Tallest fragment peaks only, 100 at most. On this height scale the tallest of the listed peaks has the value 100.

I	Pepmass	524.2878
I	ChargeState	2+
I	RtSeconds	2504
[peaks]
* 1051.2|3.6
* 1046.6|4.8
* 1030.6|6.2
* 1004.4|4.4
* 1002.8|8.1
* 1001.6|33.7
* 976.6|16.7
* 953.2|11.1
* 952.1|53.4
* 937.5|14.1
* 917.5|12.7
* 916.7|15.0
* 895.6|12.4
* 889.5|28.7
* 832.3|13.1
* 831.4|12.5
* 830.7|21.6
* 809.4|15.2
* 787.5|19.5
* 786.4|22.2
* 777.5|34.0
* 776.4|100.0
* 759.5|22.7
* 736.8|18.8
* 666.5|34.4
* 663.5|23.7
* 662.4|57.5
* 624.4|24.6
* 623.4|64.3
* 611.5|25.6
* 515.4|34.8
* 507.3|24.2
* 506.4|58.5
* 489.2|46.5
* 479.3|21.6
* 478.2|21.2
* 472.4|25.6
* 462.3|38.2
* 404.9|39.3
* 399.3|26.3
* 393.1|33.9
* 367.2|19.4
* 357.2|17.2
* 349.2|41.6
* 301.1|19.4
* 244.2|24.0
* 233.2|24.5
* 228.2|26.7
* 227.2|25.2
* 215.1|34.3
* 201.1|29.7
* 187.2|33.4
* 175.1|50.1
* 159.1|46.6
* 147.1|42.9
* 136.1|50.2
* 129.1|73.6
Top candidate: ASINSLLSDK, probability 0.99
Formula: C44H78N12O17; Calculated monoisotopic mass: 1046.5608 Da; Cleavages seen: 8 of 9; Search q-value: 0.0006; Species: Homo sapiens
Explained peaks: 129.1 = y1-H2O; 147.1 = y1; 159.1 = b2; 244.2 = a3 or y2-H2O; 349.2 = y3; 462.3 = y4; 515.4 = prec-H2O++; 662.4 = y6; 663.5 = y6 iso1; 759.5 = y7-NH3; 776.4 = y7; 777.5 = y7 iso1; 786.4 = b8; 889.5 = y8; 976.6 = y9

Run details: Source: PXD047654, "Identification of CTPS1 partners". Biological source: Homo sapiens. Experimental condition: strain: HEK293T; material: cells; extract: GFP-Trap immunoprecipitate, on-bead tryptic digest. The sample was digested using trypsin. Fragment spectra were generated by HCD and measured on Orbitrap Fusion. The fragment scans are low resolution (about ±0.5 m/z).